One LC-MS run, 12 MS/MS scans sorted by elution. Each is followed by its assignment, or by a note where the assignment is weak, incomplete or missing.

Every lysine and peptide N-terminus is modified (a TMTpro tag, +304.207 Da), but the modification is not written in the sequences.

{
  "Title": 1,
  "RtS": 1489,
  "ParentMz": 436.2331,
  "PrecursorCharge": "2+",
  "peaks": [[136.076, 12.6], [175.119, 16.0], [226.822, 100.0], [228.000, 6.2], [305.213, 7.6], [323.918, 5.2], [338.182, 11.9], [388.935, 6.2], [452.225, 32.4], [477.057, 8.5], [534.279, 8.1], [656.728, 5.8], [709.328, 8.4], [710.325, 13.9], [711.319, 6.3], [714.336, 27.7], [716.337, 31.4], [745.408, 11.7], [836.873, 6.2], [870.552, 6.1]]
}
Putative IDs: no peptide assigned

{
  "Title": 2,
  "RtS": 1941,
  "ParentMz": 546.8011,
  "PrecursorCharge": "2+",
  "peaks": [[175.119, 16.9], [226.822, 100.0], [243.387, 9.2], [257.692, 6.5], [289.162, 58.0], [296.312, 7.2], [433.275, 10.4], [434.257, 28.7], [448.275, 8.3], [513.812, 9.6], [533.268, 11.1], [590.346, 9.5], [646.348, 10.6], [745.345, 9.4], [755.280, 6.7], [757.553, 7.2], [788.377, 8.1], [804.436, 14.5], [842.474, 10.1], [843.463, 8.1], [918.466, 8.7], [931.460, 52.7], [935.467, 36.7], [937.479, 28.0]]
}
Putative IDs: unidentified

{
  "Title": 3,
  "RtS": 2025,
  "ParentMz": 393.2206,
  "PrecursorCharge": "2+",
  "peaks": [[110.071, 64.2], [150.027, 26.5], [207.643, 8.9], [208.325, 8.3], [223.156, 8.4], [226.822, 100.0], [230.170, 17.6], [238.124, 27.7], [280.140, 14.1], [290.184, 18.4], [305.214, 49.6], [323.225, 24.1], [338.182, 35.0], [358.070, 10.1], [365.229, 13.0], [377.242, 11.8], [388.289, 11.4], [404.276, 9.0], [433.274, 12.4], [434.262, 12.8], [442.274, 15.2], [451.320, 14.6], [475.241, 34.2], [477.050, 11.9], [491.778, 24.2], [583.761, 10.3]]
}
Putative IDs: no peptide assigned

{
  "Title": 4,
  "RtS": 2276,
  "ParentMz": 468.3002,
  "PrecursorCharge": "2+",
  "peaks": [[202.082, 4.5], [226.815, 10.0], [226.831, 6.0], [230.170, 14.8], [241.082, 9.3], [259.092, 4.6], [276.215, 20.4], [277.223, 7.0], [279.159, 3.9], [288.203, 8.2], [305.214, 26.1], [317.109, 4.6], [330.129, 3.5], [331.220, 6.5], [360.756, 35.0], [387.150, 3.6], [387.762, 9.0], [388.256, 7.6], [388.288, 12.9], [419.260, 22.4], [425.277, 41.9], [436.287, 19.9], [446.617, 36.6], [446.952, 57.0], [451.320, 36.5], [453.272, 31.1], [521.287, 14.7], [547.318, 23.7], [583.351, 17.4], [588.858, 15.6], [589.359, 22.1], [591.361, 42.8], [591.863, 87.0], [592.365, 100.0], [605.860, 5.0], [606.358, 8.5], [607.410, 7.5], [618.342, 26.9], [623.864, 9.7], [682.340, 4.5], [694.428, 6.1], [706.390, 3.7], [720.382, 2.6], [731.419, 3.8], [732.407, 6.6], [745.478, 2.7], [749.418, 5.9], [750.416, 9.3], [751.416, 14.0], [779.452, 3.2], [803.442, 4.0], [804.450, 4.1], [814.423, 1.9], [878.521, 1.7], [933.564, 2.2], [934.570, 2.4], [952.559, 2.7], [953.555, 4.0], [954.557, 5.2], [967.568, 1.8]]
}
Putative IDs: unassigned

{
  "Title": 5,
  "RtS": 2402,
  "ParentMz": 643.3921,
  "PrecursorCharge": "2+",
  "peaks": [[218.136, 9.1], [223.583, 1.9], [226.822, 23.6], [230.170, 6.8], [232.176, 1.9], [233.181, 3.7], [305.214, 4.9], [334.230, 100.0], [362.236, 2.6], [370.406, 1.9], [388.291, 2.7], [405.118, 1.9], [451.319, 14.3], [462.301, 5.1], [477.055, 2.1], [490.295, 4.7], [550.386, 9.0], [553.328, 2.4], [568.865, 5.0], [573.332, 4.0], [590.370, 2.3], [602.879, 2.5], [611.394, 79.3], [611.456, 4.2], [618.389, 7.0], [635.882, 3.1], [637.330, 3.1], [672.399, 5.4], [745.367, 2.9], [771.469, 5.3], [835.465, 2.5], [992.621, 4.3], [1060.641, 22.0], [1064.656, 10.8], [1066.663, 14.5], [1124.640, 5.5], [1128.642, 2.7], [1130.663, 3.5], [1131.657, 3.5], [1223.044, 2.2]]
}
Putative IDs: unidentified

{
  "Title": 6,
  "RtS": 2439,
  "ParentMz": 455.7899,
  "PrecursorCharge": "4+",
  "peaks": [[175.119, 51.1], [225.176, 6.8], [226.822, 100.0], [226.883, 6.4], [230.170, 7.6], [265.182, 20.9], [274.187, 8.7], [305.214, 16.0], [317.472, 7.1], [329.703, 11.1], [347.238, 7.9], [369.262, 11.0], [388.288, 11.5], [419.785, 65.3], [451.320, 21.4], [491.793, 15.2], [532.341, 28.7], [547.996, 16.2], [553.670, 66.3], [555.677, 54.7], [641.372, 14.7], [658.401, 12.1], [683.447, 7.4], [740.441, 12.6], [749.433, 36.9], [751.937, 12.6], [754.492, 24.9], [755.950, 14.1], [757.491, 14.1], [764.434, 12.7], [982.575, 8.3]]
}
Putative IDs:
- KTPQVEVVRR (probable)
Formula: C68[13C]14H144N20[15N]4O21
Mass error: +0.9 ppm
Matched intensity: 38%
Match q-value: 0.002
Protein match: Outer membrane protein beta-barrel domain-containing protein (Bd0486, Q6MQI0)
Position in protein: 110-119
Marked peaks: 175.119 -> y1, 265.182 -> y4^2+, 305.214 -> intact tag, 329.703 -> y5^2+, 369.262 -> b1^2+, 419.785 -> b2^2+, 491.793 -> y8^2+, 532.341 -> b4^2+, 641.372 -> y5-17, 658.401 -> y5, 740.441 -> y6-17, 982.575 -> y8

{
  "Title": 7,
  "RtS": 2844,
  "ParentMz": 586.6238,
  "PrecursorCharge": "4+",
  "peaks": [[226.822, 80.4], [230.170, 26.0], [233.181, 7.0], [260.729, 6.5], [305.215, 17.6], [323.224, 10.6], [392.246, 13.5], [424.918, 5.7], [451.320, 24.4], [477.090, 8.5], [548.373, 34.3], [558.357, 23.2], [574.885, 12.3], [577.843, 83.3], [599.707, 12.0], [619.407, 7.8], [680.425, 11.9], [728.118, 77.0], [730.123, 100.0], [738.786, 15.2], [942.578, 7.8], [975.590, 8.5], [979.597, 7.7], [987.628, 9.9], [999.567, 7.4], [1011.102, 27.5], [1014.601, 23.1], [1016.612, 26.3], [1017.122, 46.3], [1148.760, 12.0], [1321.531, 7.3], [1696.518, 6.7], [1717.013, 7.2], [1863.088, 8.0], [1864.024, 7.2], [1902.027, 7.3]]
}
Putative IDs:
- SIEEKPKAPK (probable)
Formula: C82[13C]28H187N17[15N]8O28
Mass error: -0.8 ppm
Matched intensity: 15%
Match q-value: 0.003
Protein match: Glucose-1-phosphate thymidylyltransferase (rfbA, Q6MLY3)
Position in protein: 161-170
Marked peaks: 305.215 -> intact tag, 392.246 -> b1, 451.320 -> y1, 548.373 -> y2, 574.885 -> y5^2+, 619.407 -> y3, 1148.760 -> y5

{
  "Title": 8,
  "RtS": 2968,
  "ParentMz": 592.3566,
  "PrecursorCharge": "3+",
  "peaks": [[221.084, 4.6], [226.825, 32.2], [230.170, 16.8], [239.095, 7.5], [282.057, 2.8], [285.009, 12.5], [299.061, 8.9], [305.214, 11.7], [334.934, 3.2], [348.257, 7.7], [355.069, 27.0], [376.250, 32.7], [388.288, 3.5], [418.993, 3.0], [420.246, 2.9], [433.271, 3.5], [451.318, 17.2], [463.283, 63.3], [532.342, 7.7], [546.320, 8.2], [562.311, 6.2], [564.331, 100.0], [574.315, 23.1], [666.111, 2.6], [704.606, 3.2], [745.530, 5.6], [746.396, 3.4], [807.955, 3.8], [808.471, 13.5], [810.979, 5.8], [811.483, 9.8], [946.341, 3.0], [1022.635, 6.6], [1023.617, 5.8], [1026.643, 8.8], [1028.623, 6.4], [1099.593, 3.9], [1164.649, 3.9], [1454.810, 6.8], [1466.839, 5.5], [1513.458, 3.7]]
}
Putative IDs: unassigned

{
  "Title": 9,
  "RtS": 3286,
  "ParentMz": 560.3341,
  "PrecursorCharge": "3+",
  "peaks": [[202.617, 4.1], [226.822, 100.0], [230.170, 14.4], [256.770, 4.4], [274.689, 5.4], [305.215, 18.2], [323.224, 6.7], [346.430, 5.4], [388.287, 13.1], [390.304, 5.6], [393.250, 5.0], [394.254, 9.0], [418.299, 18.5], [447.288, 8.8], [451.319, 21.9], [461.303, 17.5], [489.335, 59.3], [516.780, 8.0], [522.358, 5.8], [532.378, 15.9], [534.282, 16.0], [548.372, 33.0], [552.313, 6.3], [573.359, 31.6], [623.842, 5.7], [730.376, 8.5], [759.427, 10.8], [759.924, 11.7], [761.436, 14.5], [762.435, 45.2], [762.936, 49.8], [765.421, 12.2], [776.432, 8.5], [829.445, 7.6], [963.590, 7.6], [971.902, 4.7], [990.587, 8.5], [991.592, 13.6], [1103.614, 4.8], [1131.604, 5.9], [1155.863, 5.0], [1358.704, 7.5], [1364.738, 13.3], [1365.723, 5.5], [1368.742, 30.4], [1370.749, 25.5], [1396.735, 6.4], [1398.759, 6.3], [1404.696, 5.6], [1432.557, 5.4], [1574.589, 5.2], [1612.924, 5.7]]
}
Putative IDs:
- NDGRVWVPK (favoured)
Marked peaks: 274.689 -> y2^2+, 305.215 -> intact tag, 451.319 -> y1, 516.780 -> b6^2+, 534.282 -> b2, 548.372 -> y2, 573.359 -> y7^2+, 730.376 -> b4-17, 829.445 -> b5-17

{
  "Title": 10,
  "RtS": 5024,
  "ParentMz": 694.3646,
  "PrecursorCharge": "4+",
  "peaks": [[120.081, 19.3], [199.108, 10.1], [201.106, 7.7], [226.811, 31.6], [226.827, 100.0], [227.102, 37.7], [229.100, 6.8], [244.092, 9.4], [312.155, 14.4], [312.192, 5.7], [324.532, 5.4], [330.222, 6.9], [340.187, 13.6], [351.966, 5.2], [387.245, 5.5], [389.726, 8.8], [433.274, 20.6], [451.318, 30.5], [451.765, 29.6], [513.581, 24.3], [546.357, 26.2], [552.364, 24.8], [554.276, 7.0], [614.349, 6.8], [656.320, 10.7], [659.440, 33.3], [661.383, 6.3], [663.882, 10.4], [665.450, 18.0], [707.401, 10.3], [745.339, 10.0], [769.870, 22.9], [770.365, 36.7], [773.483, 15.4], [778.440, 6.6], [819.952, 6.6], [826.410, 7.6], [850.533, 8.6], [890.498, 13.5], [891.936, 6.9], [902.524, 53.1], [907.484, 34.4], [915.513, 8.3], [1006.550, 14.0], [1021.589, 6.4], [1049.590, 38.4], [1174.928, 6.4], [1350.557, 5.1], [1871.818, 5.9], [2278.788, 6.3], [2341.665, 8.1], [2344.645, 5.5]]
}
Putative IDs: unidentified

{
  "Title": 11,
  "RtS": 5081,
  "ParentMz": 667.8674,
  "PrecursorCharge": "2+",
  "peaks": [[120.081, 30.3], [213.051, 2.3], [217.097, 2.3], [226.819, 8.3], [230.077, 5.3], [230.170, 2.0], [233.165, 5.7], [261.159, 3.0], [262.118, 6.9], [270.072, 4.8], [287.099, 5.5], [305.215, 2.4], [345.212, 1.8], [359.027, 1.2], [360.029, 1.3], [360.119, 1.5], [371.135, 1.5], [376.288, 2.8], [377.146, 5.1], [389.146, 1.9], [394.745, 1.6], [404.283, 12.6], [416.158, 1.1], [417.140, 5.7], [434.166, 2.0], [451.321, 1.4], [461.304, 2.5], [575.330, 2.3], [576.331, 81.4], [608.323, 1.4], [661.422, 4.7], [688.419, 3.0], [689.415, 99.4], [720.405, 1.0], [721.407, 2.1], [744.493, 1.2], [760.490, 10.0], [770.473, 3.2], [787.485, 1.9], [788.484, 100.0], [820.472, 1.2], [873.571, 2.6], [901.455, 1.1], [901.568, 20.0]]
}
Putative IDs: no peptide assigned

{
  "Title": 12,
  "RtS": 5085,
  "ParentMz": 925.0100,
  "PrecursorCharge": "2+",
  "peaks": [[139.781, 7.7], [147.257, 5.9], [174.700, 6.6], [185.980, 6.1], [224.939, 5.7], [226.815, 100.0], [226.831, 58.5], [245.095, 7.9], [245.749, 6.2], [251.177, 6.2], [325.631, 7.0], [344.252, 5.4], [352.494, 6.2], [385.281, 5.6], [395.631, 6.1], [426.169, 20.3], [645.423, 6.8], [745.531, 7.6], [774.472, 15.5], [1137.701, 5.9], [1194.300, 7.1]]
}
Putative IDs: not identified

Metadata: The material is from Bdellovibrio bacteriovorus HD100. The sample: strain: HD100 and K-12 MG1655; material: cell pellet; genotype: wild type; medium: Ca/HEPES buffer. For digestion, trypsin was used. The experiment used Orbitrap Fusion Lumos as its mass spectrometer.